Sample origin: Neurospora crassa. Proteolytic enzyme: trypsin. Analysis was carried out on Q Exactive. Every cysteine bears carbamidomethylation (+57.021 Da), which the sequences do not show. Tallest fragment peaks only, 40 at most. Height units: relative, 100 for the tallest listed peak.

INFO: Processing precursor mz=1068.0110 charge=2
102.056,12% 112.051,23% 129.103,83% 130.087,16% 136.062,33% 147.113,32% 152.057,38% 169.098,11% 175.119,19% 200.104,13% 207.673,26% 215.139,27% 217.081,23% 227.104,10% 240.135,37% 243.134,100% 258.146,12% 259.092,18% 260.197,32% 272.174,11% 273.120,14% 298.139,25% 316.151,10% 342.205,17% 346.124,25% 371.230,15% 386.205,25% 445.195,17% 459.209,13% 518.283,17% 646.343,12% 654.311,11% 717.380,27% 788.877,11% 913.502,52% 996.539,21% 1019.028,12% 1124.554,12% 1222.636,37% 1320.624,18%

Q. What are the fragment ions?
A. b2+ at 243.134, y1-H2O+ at 129.103, y8+ at 913.502, internal EK-H2O at 240.135, y11-H3PO4+ at 1222.636, y2+ at 260.197, y1+ at 147.113, y6+ at 717.380, a2+ at 215.139, internal EVS-H2O at 298.139, internal SEE at 346.124, internal SE at 217.081, y9-H3PO4+ at 996.539, y11+ at 1320.624, internal EE at 259.092, b3+ at 342.205, internal EVSE at 445.195, y4+ at 518.283, y1-NH3+ at 130.087, y3-H2O+ at 371.230, internal AQ at 200.104, imm E at 102.056, internal EK at 258.146, b10-H3PO4+ at 1124.554, precursor-H3PO4++ at 1019.028, y5+ at 646.343, internal PVAQEE at 654.311, internal EVS at 316.151, internal PE at 227.104

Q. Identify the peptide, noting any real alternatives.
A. IEVSEEKPET[+79.9663]PVAQEEIK
Conf.: near certain, 99%
Close rivals: none

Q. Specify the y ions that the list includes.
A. y1, y2, y4, y5, y6, y8 and y11.

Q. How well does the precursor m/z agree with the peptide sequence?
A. That is an error of -0.4 ppm, since the calculated m/z is 1068.0114.

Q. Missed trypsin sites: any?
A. None present.